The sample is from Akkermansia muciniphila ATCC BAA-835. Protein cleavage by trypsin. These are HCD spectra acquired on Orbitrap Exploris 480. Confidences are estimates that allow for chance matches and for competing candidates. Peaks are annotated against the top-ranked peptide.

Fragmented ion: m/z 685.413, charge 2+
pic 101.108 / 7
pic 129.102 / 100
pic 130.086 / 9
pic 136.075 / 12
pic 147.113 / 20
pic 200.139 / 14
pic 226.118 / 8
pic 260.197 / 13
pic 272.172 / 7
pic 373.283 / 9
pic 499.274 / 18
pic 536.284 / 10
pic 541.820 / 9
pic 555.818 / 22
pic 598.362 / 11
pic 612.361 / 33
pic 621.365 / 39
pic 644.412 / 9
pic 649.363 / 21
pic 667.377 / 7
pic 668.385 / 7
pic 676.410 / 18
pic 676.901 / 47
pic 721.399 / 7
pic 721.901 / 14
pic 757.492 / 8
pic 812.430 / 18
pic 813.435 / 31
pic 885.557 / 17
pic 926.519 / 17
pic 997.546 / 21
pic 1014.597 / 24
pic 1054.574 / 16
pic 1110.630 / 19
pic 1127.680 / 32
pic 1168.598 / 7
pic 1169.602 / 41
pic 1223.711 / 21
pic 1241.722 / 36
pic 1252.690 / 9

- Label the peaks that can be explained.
  m/z 147.113: y1
m/z 260.197: y2
m/z 373.283: y3
m/z 644.412: y5
m/z 757.492: y6
m/z 885.557: y7
m/z 1014.597: y8
m/z 1127.680: y9
m/z 1241.722: y10
m/z 621.365: y10²⁺
m/z 997.546: b8
m/z 499.274: b8²⁺
m/z 1110.630: b9
m/z 555.818: b9²⁺
m/z 1223.711: b10
m/z 612.361: b10²⁺
m/z 129.102: y1-H2O
m/z 130.086: y1-NH3
m/z 226.118: b2-NH3
m/z 101.108: a1
m/z 676.410: p-H2O²⁺
m/z 676.901: p-NH3²⁺

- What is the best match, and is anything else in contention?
  KNLEQIRDILK
Match confidence: very high, 99%